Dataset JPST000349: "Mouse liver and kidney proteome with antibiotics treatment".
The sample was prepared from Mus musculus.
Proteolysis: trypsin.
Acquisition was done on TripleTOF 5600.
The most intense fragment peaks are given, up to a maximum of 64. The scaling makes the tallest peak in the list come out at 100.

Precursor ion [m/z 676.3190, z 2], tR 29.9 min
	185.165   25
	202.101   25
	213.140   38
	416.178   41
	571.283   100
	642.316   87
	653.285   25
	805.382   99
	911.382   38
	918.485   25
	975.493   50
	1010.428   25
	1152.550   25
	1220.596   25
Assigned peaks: y5 (571.283), y7 (805.382), y6 (642.316), y9 (975.493), y8 (918.485), y12 (1220.596)
Matches:
  MTGSGIYAPDSPR [0.99]
Mods: none; Molecular formula: C57H90N16O20S; Calculated monoisotopic mass: 1350.6238 Da; Error: -0.3 ppm; Intensity explained: 61%; Protein match: Pantetheinase (Vnn1, Q9Z0K8); Taxon: Mus musculus; Neutral mass: 1350.623 Da